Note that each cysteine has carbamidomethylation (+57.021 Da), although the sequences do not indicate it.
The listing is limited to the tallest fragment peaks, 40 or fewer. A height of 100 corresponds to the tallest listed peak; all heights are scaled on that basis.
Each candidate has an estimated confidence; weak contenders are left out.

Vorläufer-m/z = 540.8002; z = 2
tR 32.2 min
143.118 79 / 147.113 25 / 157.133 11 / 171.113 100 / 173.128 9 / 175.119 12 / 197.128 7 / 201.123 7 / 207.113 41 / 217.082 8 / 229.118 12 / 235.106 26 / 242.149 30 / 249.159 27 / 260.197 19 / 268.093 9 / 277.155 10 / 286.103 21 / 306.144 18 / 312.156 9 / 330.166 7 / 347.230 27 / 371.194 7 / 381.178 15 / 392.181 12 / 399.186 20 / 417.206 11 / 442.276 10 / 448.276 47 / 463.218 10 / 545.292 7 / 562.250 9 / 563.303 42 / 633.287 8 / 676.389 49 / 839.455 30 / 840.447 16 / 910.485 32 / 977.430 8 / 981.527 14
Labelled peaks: b2 171.11 | a2 143.12 | y6 676.39 | y4 448.28 | y5 563.30 | internal-AY-CO 207.11 | y8 910.49 | y7 839.46 | b3 242.15 | internal-YI-CO 249.16 | y3 347.23 | internal-AY 235.11 | y1 147.11 | y2 260.20 | internal-AAY 306.14 | y9 981.53 | internal-YID 392.18 | internal-ID 229.12 | internal-YI 277.16 | internal-AYID 463.22 | internal-IDT-H2O 312.16 | internal-SI-CO 173.13 | internal-DT 217.08 | internal-IDT 330.17 | internal-SI 201.12 | y5-H2O 545.29
ID: VAAYIDTSIK
Chance of being right: 99%
Not ruled out: none found
Modifications: none | Elemental formula: C49H81N11O16 | Calculated monoisotopic mass: 1079.5863 Da | Error: -0.4 ppm | Explained intensity: 81% | Bonds covered: 9 of 9 | Protein: Serine hydroxymethyltransferase (MMYC01_205731, A0A175W0X3) | Neutral mass: 1079.586 Da | Order not fixed by the main ion series: none

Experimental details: Taxonomy: Madurella mycetomatis. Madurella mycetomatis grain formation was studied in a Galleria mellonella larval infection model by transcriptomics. For digestion, trypsin was used. Instrument used: Q Exactive. Fragmentation used: HCD.